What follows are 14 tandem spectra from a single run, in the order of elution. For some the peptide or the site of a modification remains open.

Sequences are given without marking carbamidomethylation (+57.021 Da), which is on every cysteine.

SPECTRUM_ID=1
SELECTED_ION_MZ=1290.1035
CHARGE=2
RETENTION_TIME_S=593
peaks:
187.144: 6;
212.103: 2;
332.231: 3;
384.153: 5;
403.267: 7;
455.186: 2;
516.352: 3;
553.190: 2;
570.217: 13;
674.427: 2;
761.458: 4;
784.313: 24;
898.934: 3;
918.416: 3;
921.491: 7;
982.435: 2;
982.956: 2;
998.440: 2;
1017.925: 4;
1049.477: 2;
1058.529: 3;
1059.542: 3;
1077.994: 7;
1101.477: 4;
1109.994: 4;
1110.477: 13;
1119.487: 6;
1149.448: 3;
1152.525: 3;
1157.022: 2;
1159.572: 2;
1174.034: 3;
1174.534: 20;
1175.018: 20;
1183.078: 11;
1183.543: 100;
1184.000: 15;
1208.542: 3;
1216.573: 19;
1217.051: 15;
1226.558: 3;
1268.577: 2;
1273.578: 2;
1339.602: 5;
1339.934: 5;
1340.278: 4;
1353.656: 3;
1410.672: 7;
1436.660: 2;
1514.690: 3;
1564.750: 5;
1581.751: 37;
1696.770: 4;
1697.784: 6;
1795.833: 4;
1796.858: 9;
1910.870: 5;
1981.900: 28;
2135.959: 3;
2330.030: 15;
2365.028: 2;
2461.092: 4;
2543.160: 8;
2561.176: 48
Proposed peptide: TIPNGDADVDGNGHGTHCSGTIAGKK
Certainty: 0.99
Molecular formula: C104H167N35O40S
Intensity explained: 37%
Fragment assignments: 187.144 = a2 | 332.231 = y3 | 384.153 = internal PNGD | 403.267 = y4 | 455.186 = internal PNGDA | 516.352 = y5 | 570.217 = internal PNGDAD | 674.427 = y7 | 761.458 = y8 | 921.491 = y9 | 982.956 = y20-17^2+ | 998.440 = b10 | 1058.529 = y10 | 1159.572 = y11 | 1174.034 = y24-18^2+ | 1174.534 = y24-17^2+ | 1208.542 = b25-17^2+ | 1217.051 = b25^2+ | 1353.656 = y13 | 1410.672 = y14 | 1564.750 = y16-17 | 1581.751 = y16 | 1696.770 = y17 | 1697.784 = y17 isotope | 1795.833 = y18 | 1910.870 = y19 | 1981.900 = y20 | 2135.959 = y22-18 | 2365.028 = y24 | 2461.092 = y25-17

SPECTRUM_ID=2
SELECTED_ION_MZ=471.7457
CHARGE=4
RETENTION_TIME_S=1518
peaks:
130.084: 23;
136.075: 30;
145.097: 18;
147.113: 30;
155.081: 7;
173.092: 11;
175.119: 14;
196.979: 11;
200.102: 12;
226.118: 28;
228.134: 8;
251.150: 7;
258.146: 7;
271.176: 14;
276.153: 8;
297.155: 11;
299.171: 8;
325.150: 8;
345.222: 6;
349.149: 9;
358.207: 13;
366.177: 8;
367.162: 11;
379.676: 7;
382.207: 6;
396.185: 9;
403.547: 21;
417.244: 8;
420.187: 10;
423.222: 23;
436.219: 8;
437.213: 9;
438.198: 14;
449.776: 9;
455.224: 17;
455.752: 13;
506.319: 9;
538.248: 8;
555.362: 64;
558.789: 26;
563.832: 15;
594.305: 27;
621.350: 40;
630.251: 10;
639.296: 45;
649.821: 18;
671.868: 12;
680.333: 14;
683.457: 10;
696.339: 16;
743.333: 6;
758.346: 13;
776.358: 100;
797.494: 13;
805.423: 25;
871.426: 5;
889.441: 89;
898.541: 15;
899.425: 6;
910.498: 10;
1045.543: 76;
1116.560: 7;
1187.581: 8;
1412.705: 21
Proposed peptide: NGTKAPQAAGVIHTDFEK
Certainty: 0.99
Molecular formula: C82H130N24O27
Intensity explained: 57%
Fragment assignments: 130.084 = y1-17 | 147.113 = y1 | 200.102 = internal QA | 226.118 = internal PQ | 228.134 = internal AGV | 251.150 = internal IH | 258.146 = y2-18 | 276.153 = y2 | 297.155 = y7^3+ | 299.171 = internal AAGV | 358.207 = internal GTKA | 379.676 = y6-18^2+ | 423.222 = y3 | 436.219 = y7-18^2+ | 455.224 = b5-17 | 538.248 = y4 | 558.789 = y10^2+ | 594.305 = y11^2+ | 639.296 = y5 | 649.821 = y12-17^2+ | 680.333 = b7-17 | 758.346 = y6-18 | 776.358 = y6 | 871.426 = y7-18 | 889.441 = y7 | 1045.543 = y9 | 1116.560 = y10 | 1412.705 = y13

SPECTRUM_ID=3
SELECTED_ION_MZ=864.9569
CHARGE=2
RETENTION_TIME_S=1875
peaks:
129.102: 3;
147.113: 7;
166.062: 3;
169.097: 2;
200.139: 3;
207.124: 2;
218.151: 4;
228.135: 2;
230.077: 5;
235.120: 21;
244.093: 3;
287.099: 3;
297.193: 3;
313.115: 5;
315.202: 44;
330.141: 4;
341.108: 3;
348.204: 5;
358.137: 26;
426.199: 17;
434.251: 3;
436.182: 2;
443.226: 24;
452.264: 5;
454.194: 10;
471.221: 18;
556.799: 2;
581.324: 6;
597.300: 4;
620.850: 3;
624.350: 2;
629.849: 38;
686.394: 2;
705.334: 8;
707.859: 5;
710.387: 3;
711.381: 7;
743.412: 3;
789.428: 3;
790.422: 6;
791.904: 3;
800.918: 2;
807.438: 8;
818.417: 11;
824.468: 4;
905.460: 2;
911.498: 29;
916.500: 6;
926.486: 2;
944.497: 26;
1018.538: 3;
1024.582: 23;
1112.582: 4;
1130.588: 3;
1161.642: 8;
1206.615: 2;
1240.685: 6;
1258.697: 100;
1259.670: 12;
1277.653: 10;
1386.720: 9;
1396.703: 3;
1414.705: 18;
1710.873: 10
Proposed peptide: AGDNIPHISLSTAHPAK
Certainty: 0.99
Molecular formula: C75H121N23O24
Intensity explained: 83%
Fragment assignments: 129.102 = y1-18 | 147.113 = y1 | 169.097 = internal PA | 200.139 = y2-18 | 207.124 = internal PH-28 | 218.151 = y2 | 228.135 = internal NI | 230.077 = internal DN | 235.120 = internal PH | 244.093 = b3 | 287.099 = internal GDN | 297.193 = y3-18 | 315.202 = y3 | 330.141 = a4 | 341.108 = b4-17 | 348.204 = internal IPH | 358.137 = b4 | 434.251 = y4-18 | 443.226 = a5 | 452.264 = y4 | 454.194 = b5-17 | 471.221 = b5 | 581.324 = y11^2+ | 620.850 = y12-18^2+ | 624.350 = y6 | 629.849 = y12^2+ | 686.394 = y13^2+ | 705.334 = b7 | 707.859 = b14^2+ | 711.381 = y7 | 743.412 = y14^2+ | 790.422 = a8 | 791.904 = b16^2+ | 807.438 = y8-17 | 818.417 = b8 | 824.468 = y8 | 911.498 = y9 | 1018.538 = b10 | 1024.582 = y10 | 1161.642 = y11 | 1206.615 = b12 | 1240.685 = y12-18 | 1258.697 = y12 | 1277.653 = b13 | 1386.720 = a14 | 1396.703 = b14-18 | 1414.705 = b14

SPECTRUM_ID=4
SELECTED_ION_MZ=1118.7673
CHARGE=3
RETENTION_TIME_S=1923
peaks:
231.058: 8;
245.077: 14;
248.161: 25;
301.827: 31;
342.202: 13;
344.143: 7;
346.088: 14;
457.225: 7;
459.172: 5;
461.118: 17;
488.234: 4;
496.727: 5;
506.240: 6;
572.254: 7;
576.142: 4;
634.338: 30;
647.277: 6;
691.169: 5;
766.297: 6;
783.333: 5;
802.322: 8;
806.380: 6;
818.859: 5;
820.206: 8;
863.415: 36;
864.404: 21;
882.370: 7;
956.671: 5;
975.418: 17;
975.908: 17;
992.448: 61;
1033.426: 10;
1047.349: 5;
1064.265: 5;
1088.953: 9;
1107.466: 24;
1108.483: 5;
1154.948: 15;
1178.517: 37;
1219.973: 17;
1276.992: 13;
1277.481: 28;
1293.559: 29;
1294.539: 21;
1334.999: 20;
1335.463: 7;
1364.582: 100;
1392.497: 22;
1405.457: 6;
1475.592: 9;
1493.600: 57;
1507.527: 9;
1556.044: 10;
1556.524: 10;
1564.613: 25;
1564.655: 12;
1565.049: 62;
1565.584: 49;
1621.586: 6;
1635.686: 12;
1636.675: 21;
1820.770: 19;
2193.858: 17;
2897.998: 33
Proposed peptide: ILDDDDDDEDEDEGGAAAEADADEGGDKEETK
Certainty: 0.99
Molecular formula: C130H196N34O70
Intensity explained: 60%
Fragment assignments: 231.058 = internal DD | 245.077 = internal DE | 248.161 = y2 | 342.202 = b3 | 344.143 = internal LDD | 346.088 = internal DDD | 457.225 = b4 | 459.172 = internal LDDD | 488.234 = y4-18 | 496.727 = y9^2+ | 506.240 = y4 | 572.254 = b5 | 634.338 = y5 | 647.277 = y12^2+ | 802.322 = b7 | 806.380 = y7 | 863.415 = y8 | 882.370 = y18^2+ | 975.418 = y20^2+ | 992.448 = y9 | 1088.953 = y22-17^2+ | 1107.466 = y10 | 1154.948 = y23^2+ | 1178.517 = y11 | 1276.992 = y25^2+ | 1293.559 = y12 | 1364.582 = y13 | 1405.457 = b12 | 1475.592 = y14-18 | 1493.600 = y14 | 1556.044 = y30-17^2+ | 1564.655 = y15 | 1635.686 = y16 | 1636.675 = y16 isotope | 1820.770 = y19 | 2193.858 = y22

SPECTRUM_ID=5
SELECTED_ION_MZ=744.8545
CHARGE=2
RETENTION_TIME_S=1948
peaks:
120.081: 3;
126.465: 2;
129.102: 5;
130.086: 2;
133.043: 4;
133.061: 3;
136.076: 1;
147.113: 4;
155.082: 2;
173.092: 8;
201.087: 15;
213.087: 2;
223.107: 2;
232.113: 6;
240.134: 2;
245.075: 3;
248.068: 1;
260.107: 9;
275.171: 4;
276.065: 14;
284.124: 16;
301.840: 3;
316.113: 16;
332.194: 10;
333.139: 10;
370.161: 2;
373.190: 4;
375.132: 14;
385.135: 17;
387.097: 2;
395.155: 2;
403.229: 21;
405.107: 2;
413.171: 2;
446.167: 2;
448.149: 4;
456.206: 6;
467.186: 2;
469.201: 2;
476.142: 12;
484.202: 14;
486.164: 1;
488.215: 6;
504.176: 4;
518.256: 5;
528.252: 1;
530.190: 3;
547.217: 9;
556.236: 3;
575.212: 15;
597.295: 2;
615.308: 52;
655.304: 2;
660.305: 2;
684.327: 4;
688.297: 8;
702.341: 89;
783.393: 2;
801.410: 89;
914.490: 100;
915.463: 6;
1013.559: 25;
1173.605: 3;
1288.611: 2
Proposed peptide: AEDCVIVSPDAGGAK
Certainty: 0.99
Molecular formula: C61H101N17O24S
Intensity explained: 87%
Fragment assignments: 129.102 = y1-18 | 130.086 = y1-17 | 133.043 = immonium C(cam) | 147.113 = y1 | 173.092 = a2 | 201.087 = b2 | 213.087 = internal PD | 232.113 = internal CV-28 | 245.075 = internal ED | 248.068 = internal DC-28 | 260.107 = internal CV | 275.171 = y3 | 276.065 = internal DC | 284.124 = internal PDA | 316.113 = b3 | 332.194 = y4 | 373.190 = internal CVI | 375.132 = internal DCV | 387.097 = internal EDC-18 | 403.229 = y5 | 405.107 = internal EDC | 448.149 = a4 | 469.201 = internal PDAGGA | 476.142 = b4 | 488.215 = internal DCVI | 504.176 = internal EDCV | 518.256 = y6 | 547.217 = a5 | 575.212 = b5 | 597.295 = y7-18 | 615.308 = y7 | 660.305 = a6 | 684.327 = y8-18 | 688.297 = b6 | 702.341 = y8 | 783.393 = y9-18 | 801.410 = y9 | 914.490 = y10 | 1013.559 = y11 | 1173.605 = y12 | 1288.611 = y13

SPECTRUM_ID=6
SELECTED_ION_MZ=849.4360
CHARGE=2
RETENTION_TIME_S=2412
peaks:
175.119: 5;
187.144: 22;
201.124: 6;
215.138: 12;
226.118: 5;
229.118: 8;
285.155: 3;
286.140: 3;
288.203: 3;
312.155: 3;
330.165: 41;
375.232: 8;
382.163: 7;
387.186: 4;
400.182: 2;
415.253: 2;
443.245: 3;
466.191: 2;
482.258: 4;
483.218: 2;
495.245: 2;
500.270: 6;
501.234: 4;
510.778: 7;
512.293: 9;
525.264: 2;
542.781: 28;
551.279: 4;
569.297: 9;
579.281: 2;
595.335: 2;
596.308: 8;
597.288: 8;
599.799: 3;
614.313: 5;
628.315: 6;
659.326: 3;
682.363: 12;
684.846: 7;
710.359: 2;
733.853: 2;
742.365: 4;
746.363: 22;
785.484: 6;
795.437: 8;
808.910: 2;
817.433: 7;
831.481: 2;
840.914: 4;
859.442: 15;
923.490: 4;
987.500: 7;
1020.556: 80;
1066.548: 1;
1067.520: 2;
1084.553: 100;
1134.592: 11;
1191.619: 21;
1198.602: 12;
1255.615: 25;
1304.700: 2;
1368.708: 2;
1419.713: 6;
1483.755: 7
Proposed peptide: TLDLGNPQLSM(+15.99)HSIR
Certainty: 0.99
Molecular formula: C71H120N22O24S
Intensity explained: 89%
Fragment assignments: 175.119 = y1 | 187.144 = a2 | 201.124 = internal LS | 215.138 = b2 | 226.118 = internal PQ | 229.118 = internal LD | 285.155 = internal LGN | 286.140 = internal DLG | 288.203 = y2 | 312.155 = b3-18 | 330.165 = b3 | 375.232 = y3 | 400.182 = internal DLGN | 415.253 = a4 | 443.245 = b4 | 482.258 = b5-18 | 500.270 = b5 | 510.778 = y9-64^2+ | 512.293 = y4 | 542.781 = y9^2+ | 596.308 = b6-18 | 597.288 = b6-17 | 599.799 = y10^2+ | 614.313 = b6 | 628.315 = y11^2+ | 659.326 = y5 | 682.363 = y6-64 | 684.846 = y12^2+ | 733.853 = y13-17^2+ | 742.365 = y13^2+ | 746.363 = y6 | 817.433 = parent-64^2+ | 840.914 = parent-17^2+ | 859.442 = y7 | 987.500 = y8 | 1020.556 = y9-64 | 1066.548 = y9-18 | 1067.520 = y9-17 | 1084.553 = y9 | 1134.592 = y10-64 | 1191.619 = y11-64 | 1198.602 = y10 | 1255.615 = y11 | 1304.700 = y12-64 | 1368.708 = y12 | 1483.755 = y13

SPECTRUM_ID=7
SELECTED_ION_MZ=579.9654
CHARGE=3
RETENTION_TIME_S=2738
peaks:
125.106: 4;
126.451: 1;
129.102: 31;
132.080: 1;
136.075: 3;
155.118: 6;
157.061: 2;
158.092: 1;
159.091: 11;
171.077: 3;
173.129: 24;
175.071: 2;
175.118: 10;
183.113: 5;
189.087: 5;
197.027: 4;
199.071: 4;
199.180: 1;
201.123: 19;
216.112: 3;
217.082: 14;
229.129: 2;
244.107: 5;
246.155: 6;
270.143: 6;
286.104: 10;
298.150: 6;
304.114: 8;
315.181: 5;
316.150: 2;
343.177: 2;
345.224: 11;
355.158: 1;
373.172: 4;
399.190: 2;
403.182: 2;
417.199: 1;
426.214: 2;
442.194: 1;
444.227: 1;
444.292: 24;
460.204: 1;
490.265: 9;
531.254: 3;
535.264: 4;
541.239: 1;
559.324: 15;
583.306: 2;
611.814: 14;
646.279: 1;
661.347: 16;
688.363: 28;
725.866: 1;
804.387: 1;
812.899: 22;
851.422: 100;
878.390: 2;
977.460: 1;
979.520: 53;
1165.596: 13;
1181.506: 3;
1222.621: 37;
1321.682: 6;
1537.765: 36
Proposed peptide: LSSEVGWKYEDVVAR
Certainty: 0.99
Molecular formula: C78H120N20O25
Intensity explained: 88%
Fragment assignments: 136.075 = immonium Y | 157.061 = internal SS-18 | 158.092 = y1-17 | 159.091 = immonium W | 173.129 = a2 | 175.071 = internal SS | 175.118 = y1 | 183.113 = b2-18 | 189.087 = internal SE-28 | 199.071 = internal SE-18 | 201.123 = b2 | 216.112 = internal GW-28 | 217.082 = internal SE | 229.129 = y2-17 | 244.107 = internal GW | 246.155 = y2 | 270.143 = b3-18 | 286.104 = internal SSE-18 | 304.114 = internal SSE | 315.181 = internal WK | 316.150 = internal SEV | 343.177 = internal VGW | 345.224 = y3 | 373.172 = internal SEVG | 399.190 = b4-18 | 403.182 = internal SSEV | 417.199 = b4 | 426.214 = y7^2+ | 444.227 = b8^2+ | 444.292 = y4 | 490.265 = y8^2+ | 535.264 = internal GWKY | 559.324 = y5 | 583.306 = y9^2+ | 611.814 = y10^2+ | 661.347 = y11^2+ | 688.363 = y6 | 725.866 = y12^2+ | 804.387 = y14-17^2+ | 812.899 = y14^2+ | 851.422 = y7 | 979.520 = y8 | 1165.596 = y9 | 1222.621 = y10 | 1321.682 = y11 | 1537.765 = y13

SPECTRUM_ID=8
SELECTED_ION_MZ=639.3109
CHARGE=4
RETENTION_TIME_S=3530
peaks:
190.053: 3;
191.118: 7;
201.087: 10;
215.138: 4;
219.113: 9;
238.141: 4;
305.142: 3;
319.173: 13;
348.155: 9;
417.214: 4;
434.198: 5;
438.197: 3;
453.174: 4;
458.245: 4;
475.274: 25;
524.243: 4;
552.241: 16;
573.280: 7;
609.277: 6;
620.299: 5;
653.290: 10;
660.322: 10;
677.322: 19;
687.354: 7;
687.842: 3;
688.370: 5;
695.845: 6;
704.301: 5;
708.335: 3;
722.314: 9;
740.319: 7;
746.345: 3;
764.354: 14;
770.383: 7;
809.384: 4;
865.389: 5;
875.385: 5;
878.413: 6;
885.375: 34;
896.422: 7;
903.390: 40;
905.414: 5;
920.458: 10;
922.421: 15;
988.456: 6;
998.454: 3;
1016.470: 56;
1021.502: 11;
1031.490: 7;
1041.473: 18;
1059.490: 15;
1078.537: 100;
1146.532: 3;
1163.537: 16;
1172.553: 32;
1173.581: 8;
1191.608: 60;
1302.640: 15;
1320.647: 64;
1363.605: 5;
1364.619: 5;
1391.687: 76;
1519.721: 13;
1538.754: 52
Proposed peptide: unidentified

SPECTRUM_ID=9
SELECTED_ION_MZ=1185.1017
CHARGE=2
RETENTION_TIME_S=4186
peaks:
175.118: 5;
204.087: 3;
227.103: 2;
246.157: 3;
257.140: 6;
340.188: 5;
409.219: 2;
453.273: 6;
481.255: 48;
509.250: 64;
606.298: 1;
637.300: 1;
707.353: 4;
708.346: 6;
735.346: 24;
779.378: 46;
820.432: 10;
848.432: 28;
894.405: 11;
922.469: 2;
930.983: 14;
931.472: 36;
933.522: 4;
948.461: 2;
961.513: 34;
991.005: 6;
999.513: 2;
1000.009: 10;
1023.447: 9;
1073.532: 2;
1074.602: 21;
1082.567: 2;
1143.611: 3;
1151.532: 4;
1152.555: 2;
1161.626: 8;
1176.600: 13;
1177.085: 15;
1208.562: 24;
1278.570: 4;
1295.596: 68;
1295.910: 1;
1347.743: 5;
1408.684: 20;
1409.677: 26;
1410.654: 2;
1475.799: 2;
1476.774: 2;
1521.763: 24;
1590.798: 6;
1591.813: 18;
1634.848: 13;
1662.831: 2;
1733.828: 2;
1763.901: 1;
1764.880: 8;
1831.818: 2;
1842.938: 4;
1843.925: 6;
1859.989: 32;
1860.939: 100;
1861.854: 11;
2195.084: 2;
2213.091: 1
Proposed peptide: (-17.03)-QLFHPELLISGKEDAANNYAR
Certainty: 0.99
Molecular formula: C106H161N29O33
Intensity explained: 81%
Fragment assignments: 175.118 = y1 | 227.103 = internal PE | 246.157 = y2 | 340.188 = internal PEL | 409.219 = y3 | 453.273 = internal PELL | 481.255 = a4 | 509.250 = b4 | 606.298 = b5 | 637.300 = y5 | 707.353 = a6 | 708.346 = y6 | 735.346 = b6 | 779.378 = y7 | 820.432 = a7 | 848.432 = b7 | 894.405 = y8 | 922.469 = y17-17^2+ | 930.983 = y17^2+ | 933.522 = a8 | 961.513 = b8 | 991.005 = y18-17^2+ | 999.513 = y18^2+ | 1023.447 = y9 | 1074.602 = b9 | 1143.611 = b10-18 | 1151.532 = y10 | 1161.626 = b10 | 1176.600 = parent-17^2+ | 1208.562 = y11 | 1278.570 = y12-17 | 1295.596 = y12 | 1408.684 = y13 | 1409.677 = y13 isotope | 1475.799 = b13 | 1521.763 = y14 | 1590.798 = b14 | 1634.848 = y15 | 1763.901 = y16 | 1842.938 = y17-18 | 1843.925 = y17-17 | 1860.939 = y17 | 2195.084 = b20

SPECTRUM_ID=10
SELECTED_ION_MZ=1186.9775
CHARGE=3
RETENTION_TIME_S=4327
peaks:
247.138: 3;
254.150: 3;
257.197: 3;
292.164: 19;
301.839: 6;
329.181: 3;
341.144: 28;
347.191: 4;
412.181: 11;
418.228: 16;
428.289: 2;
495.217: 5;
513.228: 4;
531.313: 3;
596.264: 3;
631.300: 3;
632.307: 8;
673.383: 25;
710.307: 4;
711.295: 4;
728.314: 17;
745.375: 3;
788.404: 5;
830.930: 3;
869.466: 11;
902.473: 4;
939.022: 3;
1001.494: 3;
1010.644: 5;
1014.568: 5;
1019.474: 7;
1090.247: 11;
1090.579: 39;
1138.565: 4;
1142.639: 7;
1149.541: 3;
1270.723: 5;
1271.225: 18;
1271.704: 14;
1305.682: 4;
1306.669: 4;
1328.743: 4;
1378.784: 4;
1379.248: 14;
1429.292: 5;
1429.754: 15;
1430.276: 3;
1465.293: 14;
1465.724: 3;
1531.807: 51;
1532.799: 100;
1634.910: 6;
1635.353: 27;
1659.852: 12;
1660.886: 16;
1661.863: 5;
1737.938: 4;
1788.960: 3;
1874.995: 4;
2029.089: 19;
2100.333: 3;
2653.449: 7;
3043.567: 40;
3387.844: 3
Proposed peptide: YKPQDATTNPSLILAASKKPEYGALLDAAIAEAK
Certainty: 0.90
Molecular formula: C160H260N40O51
Intensity explained: 32%
Fragment assignments: 292.164 = b2 | 329.181 = y3-18 | 341.144 = internal PQD | 347.191 = y3 | 412.181 = internal PQDA | 418.228 = y4 | 513.228 = internal PQDAT | 531.313 = y5 | 632.307 = b5 | 673.383 = y7 | 788.404 = y8 | 1014.568 = y10 | 1019.474 = b9 | 1142.639 = y12 | 1270.723 = y25^2+ | 1305.682 = y13 | 1429.754 = b13 | 1531.807 = y15 | 1874.995 = y18

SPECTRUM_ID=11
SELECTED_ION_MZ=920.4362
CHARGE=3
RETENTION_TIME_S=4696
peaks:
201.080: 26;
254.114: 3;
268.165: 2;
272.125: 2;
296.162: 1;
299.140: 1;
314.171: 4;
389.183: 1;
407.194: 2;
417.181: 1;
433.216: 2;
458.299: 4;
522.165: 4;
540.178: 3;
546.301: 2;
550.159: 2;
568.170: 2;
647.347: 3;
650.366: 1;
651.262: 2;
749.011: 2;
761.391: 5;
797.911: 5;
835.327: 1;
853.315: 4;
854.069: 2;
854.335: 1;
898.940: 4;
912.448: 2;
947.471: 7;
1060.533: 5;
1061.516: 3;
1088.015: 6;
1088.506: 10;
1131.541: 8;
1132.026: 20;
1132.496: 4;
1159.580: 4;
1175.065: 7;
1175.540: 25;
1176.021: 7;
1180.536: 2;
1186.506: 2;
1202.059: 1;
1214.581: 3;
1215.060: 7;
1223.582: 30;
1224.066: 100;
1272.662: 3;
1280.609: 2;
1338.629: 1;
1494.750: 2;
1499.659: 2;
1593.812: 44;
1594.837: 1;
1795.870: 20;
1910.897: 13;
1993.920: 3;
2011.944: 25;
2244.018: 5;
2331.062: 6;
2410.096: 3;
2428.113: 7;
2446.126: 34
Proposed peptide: EAIPSSYTDSDVRDYLWNTLNSGR
Certainty: 0.99
Molecular formula: C119H179N33O43
Intensity explained: 39%
Fragment assignments: 254.114 = internal PSS-18 | 272.125 = internal PSS | 296.162 = b3-18 | 314.171 = b3 | 433.216 = y4 | 546.301 = y5 | 647.347 = y6 | 651.262 = internal PSSYTD | 761.391 = y7 | 947.471 = y8 | 1088.015 = y18^2+ | 1215.060 = y21-17^2+ | 1338.629 = y11 | 1494.750 = y12 | 1593.812 = y13 | 1795.870 = y15 | 1910.897 = y16 | 1993.920 = y17-18 | 2011.944 = y17 | 2244.018 = y19-18 | 2331.062 = y20-18 | 2428.113 = y21-18 | 2446.126 = y21

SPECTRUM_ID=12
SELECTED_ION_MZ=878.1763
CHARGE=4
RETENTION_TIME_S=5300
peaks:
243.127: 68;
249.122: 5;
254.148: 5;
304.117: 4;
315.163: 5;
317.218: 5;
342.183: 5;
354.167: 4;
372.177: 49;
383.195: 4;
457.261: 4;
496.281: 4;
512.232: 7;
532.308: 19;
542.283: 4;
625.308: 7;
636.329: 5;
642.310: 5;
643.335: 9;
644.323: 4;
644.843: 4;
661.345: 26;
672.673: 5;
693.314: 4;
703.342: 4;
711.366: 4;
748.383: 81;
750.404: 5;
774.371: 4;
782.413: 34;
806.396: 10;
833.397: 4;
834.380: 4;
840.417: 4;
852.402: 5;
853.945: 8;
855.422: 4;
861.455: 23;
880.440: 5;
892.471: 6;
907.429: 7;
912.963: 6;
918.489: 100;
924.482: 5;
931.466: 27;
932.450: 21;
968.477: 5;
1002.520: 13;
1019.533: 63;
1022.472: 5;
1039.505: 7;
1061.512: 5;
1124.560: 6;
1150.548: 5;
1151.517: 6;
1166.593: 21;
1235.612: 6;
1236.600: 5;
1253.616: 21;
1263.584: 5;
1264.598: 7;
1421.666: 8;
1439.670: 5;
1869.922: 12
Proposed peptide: LEELGTPGTWNHITDQIGM(+15.99)FSFTGLSESQVAK
Certainty: 0.90
Molecular formula: C155H237N39O52S
Intensity explained: 59%
Fragment assignments: 249.122 = internal FT | 315.163 = internal SQV | 317.218 = y3 | 354.167 = b3-18 | 372.177 = b3 | 532.308 = y5 | 542.283 = b5 | 625.308 = b6-18 | 643.335 = b6 | 644.323 = y6-17 | 661.345 = y6 | 693.314 = internal PGTWNH | 748.383 = y7 | 774.371 = y14^2+ | 861.455 = y8 | 880.440 = b9-18 | 918.489 = y9 | 1002.520 = y10-17 | 1019.533 = y10 | 1022.472 = y19-18^2+ | 1166.593 = y11 | 1235.612 = y12-18 | 1236.600 = y12-17 | 1253.616 = y12

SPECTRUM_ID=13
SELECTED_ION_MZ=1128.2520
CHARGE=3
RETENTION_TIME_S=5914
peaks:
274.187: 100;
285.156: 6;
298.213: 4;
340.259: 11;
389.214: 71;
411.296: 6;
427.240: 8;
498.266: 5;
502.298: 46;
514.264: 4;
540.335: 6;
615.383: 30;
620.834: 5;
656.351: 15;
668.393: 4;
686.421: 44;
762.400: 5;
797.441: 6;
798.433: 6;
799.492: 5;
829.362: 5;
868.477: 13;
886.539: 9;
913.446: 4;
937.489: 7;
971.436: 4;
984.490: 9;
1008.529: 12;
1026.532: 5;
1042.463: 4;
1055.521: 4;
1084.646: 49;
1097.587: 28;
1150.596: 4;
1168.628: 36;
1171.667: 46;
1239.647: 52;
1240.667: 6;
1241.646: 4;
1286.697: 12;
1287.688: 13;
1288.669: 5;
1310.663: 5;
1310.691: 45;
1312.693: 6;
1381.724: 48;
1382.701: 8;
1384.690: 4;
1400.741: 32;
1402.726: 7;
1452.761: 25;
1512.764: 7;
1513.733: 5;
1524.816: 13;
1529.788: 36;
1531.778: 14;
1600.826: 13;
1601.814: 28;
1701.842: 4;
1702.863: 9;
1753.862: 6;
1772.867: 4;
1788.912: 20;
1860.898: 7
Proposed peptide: LILAEQEASAAAAAAAAASTAENDSPTSLAIIDVR
Certainty: 0.99
Molecular formula: C143H240N40O54
Intensity explained: 80%
Fragment assignments: 274.187 = y2 | 285.156 = internal AAAA | 298.213 = internal ILA | 340.259 = b3 | 389.214 = y3 | 411.296 = b4 | 502.298 = y4 | 540.335 = b5 | 615.383 = y5 | 668.393 = b6 | 686.421 = y6 | 797.441 = b7 | 799.492 = y7 | 868.477 = b8 | 886.539 = y8 | 937.489 = b9-18 | 1008.529 = b10-18 | 1026.532 = b10 | 1084.646 = y10 | 1097.587 = b11 | 1150.596 = b12-18 | 1168.628 = b12 | 1171.667 = y11 | 1239.647 = b13 | 1286.697 = y12 | 1310.691 = b14 | 1381.724 = b15 | 1382.701 = y13-18 | 1400.741 = y13 | 1452.761 = b16 | 1512.764 = y14-17 | 1513.733 = y32-17^2+ | 1529.788 = y14 | 1600.826 = y15 | 1701.842 = y16 | 1788.912 = y17

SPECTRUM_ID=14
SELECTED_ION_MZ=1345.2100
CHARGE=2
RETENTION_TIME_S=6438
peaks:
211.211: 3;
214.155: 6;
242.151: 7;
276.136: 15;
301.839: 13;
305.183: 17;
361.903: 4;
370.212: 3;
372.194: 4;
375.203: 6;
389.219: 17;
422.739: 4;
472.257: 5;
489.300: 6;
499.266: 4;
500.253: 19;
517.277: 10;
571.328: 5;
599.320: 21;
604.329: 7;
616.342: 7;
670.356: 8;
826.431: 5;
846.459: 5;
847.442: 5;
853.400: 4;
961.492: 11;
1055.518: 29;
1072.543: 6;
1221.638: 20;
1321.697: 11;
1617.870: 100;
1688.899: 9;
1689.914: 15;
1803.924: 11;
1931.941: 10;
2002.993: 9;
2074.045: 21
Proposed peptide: QLFQVAAENAPSIVFIDEIDAIGTK
Certainty: 0.99
Molecular formula: C122H193N29O39
Intensity explained: 81%
Fragment assignments: 214.155 = a2 | 242.151 = b2 | 276.136 = internal FQ | 305.183 = y3 | 370.212 = internal QVAA | 372.194 = b3-17 | 375.203 = internal FQV | 389.219 = b3 | 489.300 = y5 | 499.266 = b4-18 | 500.253 = b4-17 | 517.277 = b4 | 599.320 = b5-17 | 604.329 = y6 | 616.342 = b5 | 670.356 = b6-17 | 846.459 = y8 | 961.492 = y9 | 1055.518 = b10-17 | 1072.543 = b10 | 1221.638 = y11 | 1617.870 = y15 | 1688.899 = y16 | 1689.914 = y16 isotope | 2074.045 = y20

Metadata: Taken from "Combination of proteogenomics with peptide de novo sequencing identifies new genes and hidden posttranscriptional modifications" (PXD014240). The biological source of the sample is Sordaria macrospora. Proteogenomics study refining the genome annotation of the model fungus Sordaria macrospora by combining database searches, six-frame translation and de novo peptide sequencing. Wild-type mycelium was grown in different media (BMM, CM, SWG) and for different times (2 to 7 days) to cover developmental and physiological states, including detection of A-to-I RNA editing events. Recorded for this sample: strain: R19027 (wild type); genotype: wild type; genome: PRJNA391581; material: mycelium; time: 7 days; medium: BMM liquid medium; method: trypsin digestion, pH 8. The proteins underwent trypsin digestion.